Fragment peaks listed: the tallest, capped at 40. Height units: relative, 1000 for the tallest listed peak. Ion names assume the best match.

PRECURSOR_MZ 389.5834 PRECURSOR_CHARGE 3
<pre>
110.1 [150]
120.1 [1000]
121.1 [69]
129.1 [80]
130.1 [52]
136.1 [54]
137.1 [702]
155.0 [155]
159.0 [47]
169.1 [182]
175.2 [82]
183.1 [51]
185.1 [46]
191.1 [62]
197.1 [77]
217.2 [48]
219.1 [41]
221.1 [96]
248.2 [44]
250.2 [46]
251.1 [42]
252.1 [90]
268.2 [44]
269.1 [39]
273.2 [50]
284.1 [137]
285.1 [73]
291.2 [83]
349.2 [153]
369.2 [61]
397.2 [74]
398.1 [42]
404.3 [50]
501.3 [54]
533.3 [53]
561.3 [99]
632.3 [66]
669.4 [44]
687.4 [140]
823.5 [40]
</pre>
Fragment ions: immonium F (120.1); y1-H2O (137.1); y1 (155.0); y6 (687.4); y2 (291.2); y2-H2O (273.2); y3 (404.3); a2 (217.2); y6-H2O (669.4); y7 (823.5)
First choice: FPVK(+8.01)PADLK(+8.01)K(+8.01)
Confidence: 99%
Other contenders: none
Elemental formula: C37[13C]18H91N7[15N]6O13 | Matched intensity: 51% | Observed mass: 1165.728 Da | Residues the ladder does not order: F1-V3, P5-D7

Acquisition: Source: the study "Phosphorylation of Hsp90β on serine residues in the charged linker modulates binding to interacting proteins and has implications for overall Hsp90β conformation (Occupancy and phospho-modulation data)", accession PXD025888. The sample analysed here came from Homo sapiens. Run on Orbitrap Fusion. MS2 resolution: low (0.5 m/z tolerance).